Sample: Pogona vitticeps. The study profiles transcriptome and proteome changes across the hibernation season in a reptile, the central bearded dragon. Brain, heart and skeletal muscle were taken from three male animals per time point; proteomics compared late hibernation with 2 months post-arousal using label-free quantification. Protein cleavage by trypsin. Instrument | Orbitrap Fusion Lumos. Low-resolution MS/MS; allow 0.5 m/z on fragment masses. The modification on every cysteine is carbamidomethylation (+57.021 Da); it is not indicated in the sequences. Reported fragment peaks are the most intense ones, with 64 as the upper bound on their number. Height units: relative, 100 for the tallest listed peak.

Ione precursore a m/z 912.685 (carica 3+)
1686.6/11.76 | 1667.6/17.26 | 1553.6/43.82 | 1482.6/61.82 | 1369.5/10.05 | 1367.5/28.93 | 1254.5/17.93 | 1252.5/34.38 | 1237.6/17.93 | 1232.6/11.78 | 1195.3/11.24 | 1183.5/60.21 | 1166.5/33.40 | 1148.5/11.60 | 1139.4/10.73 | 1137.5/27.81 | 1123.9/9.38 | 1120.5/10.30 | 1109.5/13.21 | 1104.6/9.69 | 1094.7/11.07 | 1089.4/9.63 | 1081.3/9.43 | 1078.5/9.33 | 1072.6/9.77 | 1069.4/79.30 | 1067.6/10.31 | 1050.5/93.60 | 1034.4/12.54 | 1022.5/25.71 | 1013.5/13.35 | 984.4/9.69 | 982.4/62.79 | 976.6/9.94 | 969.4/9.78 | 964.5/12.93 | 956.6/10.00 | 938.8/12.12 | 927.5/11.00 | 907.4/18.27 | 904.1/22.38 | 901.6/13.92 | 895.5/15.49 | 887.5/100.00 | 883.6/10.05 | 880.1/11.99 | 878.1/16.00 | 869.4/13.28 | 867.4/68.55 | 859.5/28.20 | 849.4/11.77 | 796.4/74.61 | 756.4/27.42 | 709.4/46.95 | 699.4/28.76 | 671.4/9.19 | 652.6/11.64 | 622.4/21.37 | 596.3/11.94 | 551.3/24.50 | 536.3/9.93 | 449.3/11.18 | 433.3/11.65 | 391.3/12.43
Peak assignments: 391.3: y3, 551.3: y4, 622.4: y5, 709.4: y6, 796.4: y7, 867.4: y8, 982.4: y9, 1069.4: y10, 1183.5: y11, 1254.5: y12, 1369.5: y13, 1686.6: y16, 449.3: b3, 536.3: b4, 699.4: b5, 756.4: b6, 887.5: b7, 1050.5: b8, 1137.5: b9, 1252.5: b10, 1367.5: b11, 1482.6: b12, 1553.6: b13, 1667.6: b14, 878.1: b15++, 849.4: y8-H2O, 964.5: y9-H2O, 1166.5: y11-NH3, 1237.6: y12-NH3, 1120.5: b9-NH3, 671.4: a5, 859.5: a7, 1022.5: a8, 1109.5: a9
Assignment: RYESYGMYSDDDANSDASSACSER
Confidence: almost certain
PTMs: only the fixed ones; Monoisotopic mass: 2735.0348 Da; Explained intensity: 77%; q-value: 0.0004; Taxon: Pogona vitticeps; Order not shown by the fragments: R1-E3, S22-R24